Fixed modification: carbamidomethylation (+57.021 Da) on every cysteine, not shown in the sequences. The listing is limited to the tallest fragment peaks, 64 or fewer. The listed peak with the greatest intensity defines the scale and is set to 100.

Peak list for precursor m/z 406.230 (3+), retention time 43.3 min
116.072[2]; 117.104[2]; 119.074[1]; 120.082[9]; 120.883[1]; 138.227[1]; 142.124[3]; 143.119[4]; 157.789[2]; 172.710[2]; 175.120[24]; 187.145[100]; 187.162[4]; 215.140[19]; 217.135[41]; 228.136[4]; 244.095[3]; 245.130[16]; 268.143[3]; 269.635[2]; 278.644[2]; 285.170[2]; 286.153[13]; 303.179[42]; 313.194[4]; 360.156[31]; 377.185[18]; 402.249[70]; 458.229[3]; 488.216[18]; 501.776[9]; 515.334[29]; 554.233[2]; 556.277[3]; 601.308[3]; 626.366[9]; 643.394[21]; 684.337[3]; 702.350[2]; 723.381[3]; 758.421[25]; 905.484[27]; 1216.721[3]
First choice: TLPFDQLVQR
Estimated probability: 99%
Modified residues: none; Molecular formula: C55H89N15O16; Intensity explained: 89%; Cleavages seen: 8 of 9; Protein match: tRNA wybutosine-synthesizing protein 5 (TYW5, A2RUC4); Measured neutral mass: 1215.668 Da
Annotated peaks: 120.082 is imm. F, 175.120 is y(1), 187.145 is a(2), 215.140 is b(2), 217.135 is int. PF-CO, 228.136 is int. VQ, 244.095 is int. DQ, 245.130 is int. PF, 285.170 is y(2)-H2O, 286.153 is y(2)-NH3, 303.179 is y(2), 360.156 is int. PFD, 402.249 is y(3), 488.216 is int. PFDQ, 501.776 is y(8)(2+), 515.334 is y(4), 556.277 is b(5)-H2O, 626.366 is y(5)-NH3, 643.394 is y(5), 684.337 is b(6)-H2O, 702.350 is b(6), 758.421 is y(6), 905.484 is y(7)

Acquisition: The sample derives from Homo sapiens. Enzyme: trypsin. The fragmentation method was HCD.